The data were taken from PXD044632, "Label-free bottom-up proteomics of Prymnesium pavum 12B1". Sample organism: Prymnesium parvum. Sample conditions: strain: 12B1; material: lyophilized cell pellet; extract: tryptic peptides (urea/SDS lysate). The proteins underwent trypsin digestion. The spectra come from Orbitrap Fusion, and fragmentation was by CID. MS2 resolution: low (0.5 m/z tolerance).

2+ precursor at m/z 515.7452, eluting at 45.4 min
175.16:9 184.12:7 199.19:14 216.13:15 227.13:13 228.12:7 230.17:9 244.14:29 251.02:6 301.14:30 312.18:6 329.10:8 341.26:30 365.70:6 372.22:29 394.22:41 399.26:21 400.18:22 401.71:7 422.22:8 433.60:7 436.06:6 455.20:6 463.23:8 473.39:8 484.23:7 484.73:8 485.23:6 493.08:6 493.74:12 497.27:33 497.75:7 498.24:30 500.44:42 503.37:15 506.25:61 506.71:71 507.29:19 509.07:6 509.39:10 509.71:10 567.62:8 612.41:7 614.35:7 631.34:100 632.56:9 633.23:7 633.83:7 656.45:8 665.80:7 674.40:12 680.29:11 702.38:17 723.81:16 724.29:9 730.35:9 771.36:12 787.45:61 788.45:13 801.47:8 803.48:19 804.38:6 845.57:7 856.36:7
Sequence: GWGVMTSHR (high)
PTMs: none | Monoisotopic mass: 1029.4814 Da | Explained intensity: 48% | Cleavages seen: 7 of 8 | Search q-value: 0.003 | Order not fixed by the main ion series: G1-W2
Fragment assignments: [(175.16, "y(1)"), (312.18, "y(2)"), (399.26, "y(3)"), (500.44, "y(4)"), (631.34, "y(5)"), (730.35, "y(6)"), (365.70, "y(6)^2+"), (787.45, "y(7)"), (394.22, "y(7)^2+"), (244.14, "b(2)"), (301.14, "b(3)"), (400.18, "b(4)"), (856.36, "b(8)"), (216.13, "a(2)"), (372.22, "a(4)"), (506.71, "prec-H2O^2+"), (788.45, "y(7) iso1")]